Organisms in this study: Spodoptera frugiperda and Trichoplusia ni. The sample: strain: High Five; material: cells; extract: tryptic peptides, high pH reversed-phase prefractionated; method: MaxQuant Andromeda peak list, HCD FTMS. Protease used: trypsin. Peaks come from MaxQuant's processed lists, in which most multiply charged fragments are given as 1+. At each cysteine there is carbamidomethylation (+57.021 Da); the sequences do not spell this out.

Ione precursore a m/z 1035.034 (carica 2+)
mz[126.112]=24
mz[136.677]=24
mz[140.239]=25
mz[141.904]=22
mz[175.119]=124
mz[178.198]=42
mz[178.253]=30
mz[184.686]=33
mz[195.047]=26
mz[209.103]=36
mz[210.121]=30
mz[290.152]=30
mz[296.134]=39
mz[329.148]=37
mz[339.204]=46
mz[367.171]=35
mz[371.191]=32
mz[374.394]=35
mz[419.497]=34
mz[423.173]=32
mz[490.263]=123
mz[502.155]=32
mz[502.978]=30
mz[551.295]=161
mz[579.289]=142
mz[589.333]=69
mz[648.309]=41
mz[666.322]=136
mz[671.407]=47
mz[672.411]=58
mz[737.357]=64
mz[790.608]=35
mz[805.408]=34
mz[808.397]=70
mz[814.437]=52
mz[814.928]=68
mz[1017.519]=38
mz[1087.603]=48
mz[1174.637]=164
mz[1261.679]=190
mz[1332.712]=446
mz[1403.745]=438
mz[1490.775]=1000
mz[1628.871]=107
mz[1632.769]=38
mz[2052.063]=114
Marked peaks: 175.119 [y(1)] | 209.103 [internal-AH] | 296.134 [internal-AHS] | 329.148 [internal-AADA] | 367.171 [internal-AHSA] | 371.191 [b(4)] | 490.263 [y(4)] | 551.295 [a(6)] | 579.289 [b(6)] | 589.333 [y(5)] | 648.309 [b(7)-H2O] | 666.322 [b(7)] | 737.357 [b(8)] | 805.408 [y(16)-H2O^2] | 808.397 [b(9)] | 814.437 [y(16)^2] | 1087.603 [y(10)] | 1174.637 [y(11)] | 1261.679 [y(12)] | 1332.712 [y(13)] | 1403.745 [y(14)] | 1490.775 [y(15)]
Best candidate: IAADAHSAASSGSQLLVLSDR
Chance of being right: 99%
Other contenders: none
Formula: C86H145N27O32
Explained intensity: 78%
From protein: glutamate synthase (NADH) (LOC113502498, A0A7E5WIC2)
Residues: 620-640
Protein's organism: Trichoplusia ni
Residues whose order the peaks leave open: I1-D4, G12-L16, L18-D20